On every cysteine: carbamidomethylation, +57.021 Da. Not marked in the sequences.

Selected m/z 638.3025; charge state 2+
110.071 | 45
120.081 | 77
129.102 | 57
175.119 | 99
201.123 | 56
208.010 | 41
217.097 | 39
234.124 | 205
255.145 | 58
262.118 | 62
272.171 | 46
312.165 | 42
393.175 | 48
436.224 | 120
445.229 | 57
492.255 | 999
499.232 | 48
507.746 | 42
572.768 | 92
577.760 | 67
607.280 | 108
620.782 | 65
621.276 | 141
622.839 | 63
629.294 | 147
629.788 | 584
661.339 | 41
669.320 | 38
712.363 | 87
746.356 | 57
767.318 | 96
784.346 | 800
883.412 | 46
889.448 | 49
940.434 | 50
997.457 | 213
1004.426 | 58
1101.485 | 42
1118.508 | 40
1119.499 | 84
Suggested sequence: NFGGHRDYGPR
Reliability: 0.99
Other possibilities: nothing close
Modified residues: none | Elemental formula: C55H78N20O16 | Calculated mass: 1274.5905 Da | Mass error: -0.0 ppm | Explained intensity: 79% | Backbone bonds with an ion: 5 of 10 | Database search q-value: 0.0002 | From protein: TATA-binding protein-associated factor 2N (TAF15, Q92804) | Protein's organism: Homo sapiens | Order not fixed by the main ion series: N1-F2, G3-R6, Y8-G9
Peak labels: y4 at 492.26; b7 at 784.35; parent-NH3²⁺ at 629.79; y9-NH3 at 997.46; a2 at 234.12; parent-H2O²⁺ at 629.29; y5 at 607.28; y1 at 175.12; b7-NH3 at 767.32; y10-NH3²⁺ at 572.77; immonium F at 120.08; b2 at 262.12; y2-NH3 at 255.15; b9 at 1004.43; y6-NH3 at 746.36; y8-NH3 at 940.43; y9-NH3²⁺ at 499.23; y2 at 272.17; y7-NH3 at 883.41; immonium H at 110.07; y9²⁺ at 507.75; y3-NH3 at 312.17; b10 at 1101.49; b6 at 669.32

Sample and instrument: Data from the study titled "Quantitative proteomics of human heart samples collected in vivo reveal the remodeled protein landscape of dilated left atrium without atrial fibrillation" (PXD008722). The sample analysed here came from Homo sapiens. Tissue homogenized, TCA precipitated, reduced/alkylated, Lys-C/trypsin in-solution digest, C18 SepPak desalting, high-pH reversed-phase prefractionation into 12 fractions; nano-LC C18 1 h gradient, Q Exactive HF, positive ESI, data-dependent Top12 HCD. Sample conditions: material: right atrium biopsy; clinical group: mitral valve regurgitation; fraction: 4. Proteolytic enzyme: trypsin. Precursor fragmentation: HCD.